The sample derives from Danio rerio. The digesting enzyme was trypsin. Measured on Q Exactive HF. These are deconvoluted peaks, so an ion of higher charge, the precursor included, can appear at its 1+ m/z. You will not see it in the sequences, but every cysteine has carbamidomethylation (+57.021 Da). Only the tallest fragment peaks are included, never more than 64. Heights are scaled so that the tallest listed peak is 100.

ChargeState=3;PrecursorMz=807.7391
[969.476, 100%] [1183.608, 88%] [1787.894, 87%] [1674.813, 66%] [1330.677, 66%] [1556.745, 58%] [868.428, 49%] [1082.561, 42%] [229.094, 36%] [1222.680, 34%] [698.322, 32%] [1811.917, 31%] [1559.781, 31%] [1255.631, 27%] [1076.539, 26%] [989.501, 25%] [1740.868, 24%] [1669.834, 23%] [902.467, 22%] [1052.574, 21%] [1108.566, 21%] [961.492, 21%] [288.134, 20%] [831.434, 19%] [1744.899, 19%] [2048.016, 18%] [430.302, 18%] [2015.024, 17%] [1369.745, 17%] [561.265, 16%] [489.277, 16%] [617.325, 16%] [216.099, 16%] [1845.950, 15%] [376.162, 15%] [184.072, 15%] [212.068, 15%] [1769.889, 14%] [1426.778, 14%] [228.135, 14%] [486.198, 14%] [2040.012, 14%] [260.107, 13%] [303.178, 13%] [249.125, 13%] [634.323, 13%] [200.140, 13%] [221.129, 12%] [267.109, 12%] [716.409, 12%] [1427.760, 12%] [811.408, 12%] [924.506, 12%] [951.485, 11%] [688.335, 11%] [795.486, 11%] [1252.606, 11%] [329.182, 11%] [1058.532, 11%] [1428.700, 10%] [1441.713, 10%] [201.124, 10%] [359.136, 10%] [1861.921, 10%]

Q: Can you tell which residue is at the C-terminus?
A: Arginine, i.e. R.

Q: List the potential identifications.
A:
1. ASFTNIIDTQFTITGLHEEQR (99%)

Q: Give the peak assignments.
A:
ion	m/z
int(NI-CO)	200.140
int(TN)	216.099
int(FT-CO)	221.129
int(NI)	228.135
int(FT)	249.125
int(HE)	267.109
b(3)-H2O+	288.134
y(2)+	303.178
int(TNI)	329.182
y(4)+	561.265
b(6)+	634.323
y(5)+	698.322
y(6)+	811.408
y(7)+	868.428
y(8)+	969.476
y(18)++	1058.532
y(9)+	1082.561
y(10)+	1183.608
y(11)+	1330.677
y(12)-NH3+	1441.713
y(13)+	1559.781
y(14)+	1674.813
y(15)-H2O+	1769.889
y(15)+	1787.894
y(17)+	2015.024

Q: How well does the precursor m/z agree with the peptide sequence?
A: Calculated m/z: 807.7397; error: -0.7 ppm.